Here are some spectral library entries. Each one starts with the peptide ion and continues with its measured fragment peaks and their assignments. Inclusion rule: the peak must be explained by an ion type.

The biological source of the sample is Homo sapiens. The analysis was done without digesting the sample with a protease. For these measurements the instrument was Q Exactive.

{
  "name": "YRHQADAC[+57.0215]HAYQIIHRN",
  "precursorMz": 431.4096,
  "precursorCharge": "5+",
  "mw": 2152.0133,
  "ions": {"2153.02": [100.0, "p"],"1501.64": [34.3, "b12"],"426.22": [26.1, "y3"],"110.07": [25.6, "H immonium"],"1373.57": [24.5, "b11"],"136.08": [16.6, "Y immonium"],"539.31": [13.9, "y4"],"1473.65": [13.2, "a12"],"1139.48": [10.9, "b9"],"1210.51": [10.7, "b10"],"101.07": [8.9, "Q immonium"],"605.77": [8.4, "b10++"],"409.20": [6.8, "y3-NH3"],"457.23": [6.7, "b3"],"293.15": [6.5, "b4++"],"652.39": [6.4, "y5"],"1002.42": [5.3, "b8"],"1497.71": [5.1, "y12"],"133.04": [4.0, "C(cam) immonium"],"507.78": [3.8, "y8++"],"289.16": [3.7, "y2"],"522.28": [3.5, "y4-NH3"],"570.24": [3.5, "b9++"],"303.15": [3.4, "b2-NH3"]}
}
Probability correct: 0.99

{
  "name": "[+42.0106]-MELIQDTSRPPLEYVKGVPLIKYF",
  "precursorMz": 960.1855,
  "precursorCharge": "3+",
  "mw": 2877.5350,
  "ions": {"303.10": [100.0, "b2"],"2350.26": [94.0, "y20"],"416.18": [92.2, "b3"],"136.08": [74.8, "Y immonium"],"120.08": [72.4, "F immonium"],"2463.35": [45.0, "y21"],"1116.53": [41.9, "b9"],"2422.31": [37.0, "b21"],"457.24": [33.1, "y3"],"174.06": [32.0, "b1"],"2099.07": [31.0, "b18"],"780.47": [30.4, "y6"],"2713.45": [29.7, "b23"],"102.06": [27.4, "E immonium"],"1000.52": [24.9, "b17++"],"329.15": [24.7, "y2"],"529.27": [22.3, "b4"],"388.19": [21.7, "a3"],"1814.89": [20.8, "b15"],"1552.77": [20.0, "b13"],"211.14": [18.8, "int. PL"],"1167.13": [17.8, "y20-NH3++"],"452.32": [16.2, "int. PLIK"],"1275.72": [15.2, "b22++"],"242.19": [15.1, "int. IK"],"1166.62": [14.9, "y20-H2O++"],"1232.20": [14.4, "y21++"],"101.07": [14.3, "Q immonium"],"1111.62": [12.9, "y19++"],"1211.65": [12.9, "b21++"],"324.23": [11.6, "int. PLI"],"183.15": [11.2, "int. PL-CO"],"146.06": [10.4, "a1"],"1175.63": [10.3, "y20++"],"104.05": [9.9, "M immonium"]}
}
Probability correct: 0.99

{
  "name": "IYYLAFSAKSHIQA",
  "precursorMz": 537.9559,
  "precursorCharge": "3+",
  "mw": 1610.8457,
  "ions": {"120.08": [100.0, "F immonium"],"136.08": [94.3, "Y immonium"],"249.16": [82.8, "a2"],"1335.71": [43.9, "y12"],"1059.56": [42.0, "y10"],"277.15": [36.3, "b2"],"110.07": [34.2, "H immonium"],"988.52": [28.1, "y9"],"841.45": [25.5, "y8"],"1498.76": [25.4, "y13"],"1172.64": [20.2, "y11"],"200.10": [16.1, "y2-H2O"],"327.13": [15.1, "int. YY"],"299.14": [14.6, "int. YY-CO"],"201.09": [12.6, "y2-NH3"],"218.11": [12.3, "y2"],"624.34": [11.7, "b5"],"348.19": [10.2, "int. YLA"],"440.22": [9.5, "b3"],"555.29": [7.4, "y5"],"754.42": [7.3, "y7"],"683.38": [6.9, "y6"],"242.15": [5.2, "int. IQ"]}
}
Probability correct: 0.99